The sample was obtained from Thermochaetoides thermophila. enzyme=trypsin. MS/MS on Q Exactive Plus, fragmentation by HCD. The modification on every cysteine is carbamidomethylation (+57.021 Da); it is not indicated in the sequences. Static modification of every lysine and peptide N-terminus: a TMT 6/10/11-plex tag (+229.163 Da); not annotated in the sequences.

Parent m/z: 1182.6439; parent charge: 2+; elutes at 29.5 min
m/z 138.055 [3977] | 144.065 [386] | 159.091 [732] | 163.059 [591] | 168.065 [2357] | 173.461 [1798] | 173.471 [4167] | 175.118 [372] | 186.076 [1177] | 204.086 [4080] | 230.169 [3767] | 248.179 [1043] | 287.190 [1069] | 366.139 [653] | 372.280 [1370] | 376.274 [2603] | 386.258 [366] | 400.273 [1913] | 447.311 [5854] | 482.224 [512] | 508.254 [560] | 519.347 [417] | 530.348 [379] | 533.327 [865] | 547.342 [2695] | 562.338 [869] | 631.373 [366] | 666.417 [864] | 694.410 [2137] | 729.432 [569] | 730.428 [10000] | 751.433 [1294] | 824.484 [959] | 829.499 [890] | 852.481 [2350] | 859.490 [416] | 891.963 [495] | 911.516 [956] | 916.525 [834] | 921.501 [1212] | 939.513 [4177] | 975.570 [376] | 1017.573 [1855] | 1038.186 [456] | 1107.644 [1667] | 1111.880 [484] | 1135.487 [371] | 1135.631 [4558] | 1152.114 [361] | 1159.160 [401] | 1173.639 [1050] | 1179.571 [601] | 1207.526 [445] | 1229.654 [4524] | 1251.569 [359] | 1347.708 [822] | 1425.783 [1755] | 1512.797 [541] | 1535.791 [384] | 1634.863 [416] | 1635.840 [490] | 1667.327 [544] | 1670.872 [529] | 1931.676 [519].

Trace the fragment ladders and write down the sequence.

Given a precursor m/z of 1182.6439 and a charge of 2+, the neutral mass equals 2363.273 Da.

The y-ion series, read from the C-terminus, with a start of 19.018 (water plus a proton):
y1 376.274: +357.256 = K(+229.16)
y2 447.311: +71.037 = A
y3 562.338: +115.027 = D
y5 730.428: +168.090 = a gap (could be A + P, in either order)
y6 829.499: +99.071 = V
y7 916.525: +87.026 = S
y8 1017.573: +101.048 = T
y10 1229.654: +212.081 = a gap (could be D + P, in either order)
y12 1425.783: +196.129 = a gap (could be P + V, in either order)
y13 1512.797: +87.014 = S
y15 1670.872: +158.075 = a gap (could be A + S, or G + T, in either order)
What remains between the final y ion and the whole peptide (MH+)? 693.41 = unidentified residues

b series, N-terminal end first, starting from the mass of a proton (1.007):
b1 287.190: +286.183 = G with the terminal +229.16
b2 400.273: +113.083 = L/I
b3 547.342: +147.069 = F
b4 694.410: +147.068 = F
b5 751.433: +57.023 = G
b6 852.481: +101.048 = T
b7 939.513: +87.032 = S
b9 1135.631: +196.118 = a gap (could be P + V, in either order)
b11 1347.708: +212.077 = a gap (could be D + P, in either order)
b13 1535.791: +188.083 = a gap (could be S + T, in either order)
b14 1634.863: +99.072 = V

Combined: GLFFGTS{196.118}{212.077}TSV{168.090}DAK. These steps give only the mass of each gap. L = Leu or Ile.

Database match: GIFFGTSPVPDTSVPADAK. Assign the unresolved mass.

PV weighs 196.121, for the gap of 196.118.
PD weighs 212.080, for the gap of 212.077.
PA weighs 168.090, for the gap of 168.090.
The peptide's calculated mass is 2363.278 Da.

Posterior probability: 99%
Labelled peaks: cleaved tag = 230.169; b1 = 287.190; a2 = 372.280; y1 = 376.274; b2 = 400.273; y2 = 447.311; a3 = 519.347; b3 = 547.342; y3 = 562.338; a4 = 666.417; b4 = 694.410; y5 = 730.428; b5 = 751.433; a6 = 824.484; y6 = 829.499; b6 = 852.481; a7 = 911.516; y7 = 916.525; b7-H2O = 921.501; b7 = 939.513; y8 = 1017.573; b9 = 1135.631; parent-H2O^2 = 1173.639; y10 = 1229.654; b11 = 1347.708; y12 = 1425.783; y13 = 1512.797; b13 = 1535.791; b14 = 1634.863; y15 = 1670.872